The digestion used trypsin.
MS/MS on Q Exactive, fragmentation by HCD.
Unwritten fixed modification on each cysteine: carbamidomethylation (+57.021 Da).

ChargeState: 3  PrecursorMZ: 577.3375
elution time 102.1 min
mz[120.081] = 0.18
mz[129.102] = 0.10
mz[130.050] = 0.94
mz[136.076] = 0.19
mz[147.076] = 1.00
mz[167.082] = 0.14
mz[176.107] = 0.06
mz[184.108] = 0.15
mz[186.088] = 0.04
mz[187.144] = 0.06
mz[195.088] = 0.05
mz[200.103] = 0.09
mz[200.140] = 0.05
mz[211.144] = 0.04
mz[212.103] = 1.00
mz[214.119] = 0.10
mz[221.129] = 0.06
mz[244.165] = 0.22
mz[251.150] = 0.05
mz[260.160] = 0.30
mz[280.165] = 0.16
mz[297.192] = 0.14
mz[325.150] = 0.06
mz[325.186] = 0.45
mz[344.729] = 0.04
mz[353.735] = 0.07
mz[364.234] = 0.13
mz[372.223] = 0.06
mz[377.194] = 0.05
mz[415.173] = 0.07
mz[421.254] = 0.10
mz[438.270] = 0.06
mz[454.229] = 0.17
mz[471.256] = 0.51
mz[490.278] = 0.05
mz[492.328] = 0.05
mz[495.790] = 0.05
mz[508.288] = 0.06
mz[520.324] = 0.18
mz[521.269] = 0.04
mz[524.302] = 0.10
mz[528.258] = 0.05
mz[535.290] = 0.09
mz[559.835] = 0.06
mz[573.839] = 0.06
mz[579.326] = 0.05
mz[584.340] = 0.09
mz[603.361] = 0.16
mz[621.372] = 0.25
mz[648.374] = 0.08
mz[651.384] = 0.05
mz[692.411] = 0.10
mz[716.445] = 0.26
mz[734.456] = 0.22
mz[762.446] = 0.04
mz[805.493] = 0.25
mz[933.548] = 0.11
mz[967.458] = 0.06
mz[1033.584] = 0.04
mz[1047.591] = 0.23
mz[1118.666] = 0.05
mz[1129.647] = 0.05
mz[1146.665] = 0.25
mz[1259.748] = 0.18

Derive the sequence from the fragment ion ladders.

With a charge of 3+, the precursor at m/z 577.3375 amounts to 1728.991 Da as a neutral molecule.

y ions, from the C-terminus, starting at water plus a proton (19.018):
y1 147.076: +128.058 = Q
y2 260.160: +113.084 = L/I
y4 471.256: +211.096 = a mass that would fit N + P
y5 584.340: +113.084 = L/I
Difference between MH+ and the last y ion: 1145.66 = an unresolved gap

b ions in order from the N-terminus, measured from a proton (1.007):
b 364.234: +363.227 = an unresolved gap
b 421.254: +57.020 = G
b 520.324: +99.070 = V
b 621.372: +101.048 = T
b 734.456: +113.084 = L/I
b 805.493: +71.037 = A
b 933.548: +128.055 = Q
b 1047.591: +114.043 = tentatively N, or G + G
b 1146.665: +99.074 = V
b 1259.748: +113.083 = L/I

The steps fix <363.227>GVTLAQ<114.043>VL<211.096>LQ, where a mass stands for residues that they leave open. Each L may be isoleucine.

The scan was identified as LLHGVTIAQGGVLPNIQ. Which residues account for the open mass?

363.227 Da is LLH, whose residues add up to 363.227.
114.043 Da is GG, whose residues add up to 114.043.
211.096 Da is PN, whose residues add up to 211.096.
The peptide's calculated mass is 1728.989 Da.

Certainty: firm
Annotated peaks: 130.05 -> y1-NH3 | 147.08 -> y1 | 184.11 -> internal PN-CO | 186.09 -> internal QG | 195.09 -> internal HG | 200.10 -> internal AQ | 211.14 -> internal LP | 212.10 -> internal PN | 214.12 -> internal GGV | 251.15 -> internal LH | 260.16 -> y2 | 325.19 -> internal LPN | 364.23 -> b3 | 421.25 -> b4 | 438.27 -> internal LPNI | 454.23 -> y4-NH3 | 471.26 -> y4 | 492.33 -> a5 | 495.79 -> b10^2 | 520.32 -> b5 | 524.30 -> b11^2 | 573.84 -> b12^2 | 584.34 -> y5 | 603.36 -> b6-H2O | 621.37 -> b6 | 716.45 -> b7-H2O | 734.46 -> b7 | 805.49 -> b8 | 933.55 -> b9 | 1047.59 -> b11 | 1118.67 -> a12 | 1146.67 -> b12 | 1259.75 -> b13